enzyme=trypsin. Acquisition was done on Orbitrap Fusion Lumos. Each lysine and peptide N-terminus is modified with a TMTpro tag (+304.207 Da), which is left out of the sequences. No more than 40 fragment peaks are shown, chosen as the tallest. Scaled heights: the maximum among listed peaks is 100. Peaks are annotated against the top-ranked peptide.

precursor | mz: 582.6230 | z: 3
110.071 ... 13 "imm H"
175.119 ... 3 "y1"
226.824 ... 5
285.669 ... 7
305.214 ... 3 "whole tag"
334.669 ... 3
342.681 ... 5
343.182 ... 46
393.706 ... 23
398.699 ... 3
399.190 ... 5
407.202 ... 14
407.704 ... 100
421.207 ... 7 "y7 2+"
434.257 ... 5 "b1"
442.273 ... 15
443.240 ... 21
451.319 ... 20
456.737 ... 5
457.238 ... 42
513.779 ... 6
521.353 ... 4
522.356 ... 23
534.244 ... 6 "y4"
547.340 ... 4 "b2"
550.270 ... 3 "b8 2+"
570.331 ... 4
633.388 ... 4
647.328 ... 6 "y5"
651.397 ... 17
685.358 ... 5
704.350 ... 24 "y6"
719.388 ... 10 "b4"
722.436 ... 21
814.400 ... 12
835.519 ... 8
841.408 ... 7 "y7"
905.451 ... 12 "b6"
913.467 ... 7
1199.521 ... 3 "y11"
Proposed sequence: EIGDADHGLNMNR
P(correct): 99%
Could also be: n/a
Modifications: only the fixed ones; Elemental formula: C65[13C]7H117N21[15N]2O25S; Mass error: -0.9 ppm
Probably co-isolated: HQDEVLAEAK, 3+, precursor 583.33. Ions: 451.319 y1 | 522.356 y2 | 570.331 b2 | 651.397 y3 | 685.358 b3 | 722.436 y4 | 814.400 b4 | 835.519 y5 | 913.467 b5